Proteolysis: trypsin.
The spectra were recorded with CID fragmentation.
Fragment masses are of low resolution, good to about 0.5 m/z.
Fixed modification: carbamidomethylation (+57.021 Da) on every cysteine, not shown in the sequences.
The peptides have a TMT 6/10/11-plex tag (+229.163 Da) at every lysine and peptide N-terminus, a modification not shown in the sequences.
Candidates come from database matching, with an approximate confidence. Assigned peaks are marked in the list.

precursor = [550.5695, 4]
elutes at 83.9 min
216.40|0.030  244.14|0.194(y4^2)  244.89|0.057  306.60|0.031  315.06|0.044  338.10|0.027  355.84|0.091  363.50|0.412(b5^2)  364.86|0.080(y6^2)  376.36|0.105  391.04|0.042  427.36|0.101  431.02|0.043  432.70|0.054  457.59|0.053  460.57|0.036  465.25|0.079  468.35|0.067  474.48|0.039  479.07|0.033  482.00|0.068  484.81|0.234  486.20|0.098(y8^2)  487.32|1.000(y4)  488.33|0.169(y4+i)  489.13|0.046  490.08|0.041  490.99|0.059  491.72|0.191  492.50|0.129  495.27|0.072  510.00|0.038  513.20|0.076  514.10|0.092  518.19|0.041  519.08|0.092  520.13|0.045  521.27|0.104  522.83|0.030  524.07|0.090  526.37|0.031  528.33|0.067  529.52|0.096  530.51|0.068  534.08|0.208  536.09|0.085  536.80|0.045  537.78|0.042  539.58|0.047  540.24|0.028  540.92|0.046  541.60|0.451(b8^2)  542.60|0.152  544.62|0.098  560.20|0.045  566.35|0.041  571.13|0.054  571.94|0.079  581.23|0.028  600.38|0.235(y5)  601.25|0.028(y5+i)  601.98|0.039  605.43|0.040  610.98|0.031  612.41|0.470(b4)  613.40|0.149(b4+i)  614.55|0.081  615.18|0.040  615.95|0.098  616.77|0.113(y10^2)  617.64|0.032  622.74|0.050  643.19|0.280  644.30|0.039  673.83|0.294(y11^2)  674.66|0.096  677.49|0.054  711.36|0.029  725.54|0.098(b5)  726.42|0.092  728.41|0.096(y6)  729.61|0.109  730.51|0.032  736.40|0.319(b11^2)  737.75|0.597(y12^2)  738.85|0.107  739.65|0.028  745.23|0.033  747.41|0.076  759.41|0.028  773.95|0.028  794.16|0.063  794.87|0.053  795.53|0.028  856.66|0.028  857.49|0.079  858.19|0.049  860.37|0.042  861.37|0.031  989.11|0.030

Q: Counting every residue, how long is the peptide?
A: Length: 17 residues.

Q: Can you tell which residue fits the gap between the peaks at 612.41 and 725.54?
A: The gap comes to 113.13. The residue that fits is leucine or isoleucine (L/I), residue mass 113.08.

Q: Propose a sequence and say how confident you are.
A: AVIVIQDIFGWQLPNTR 99%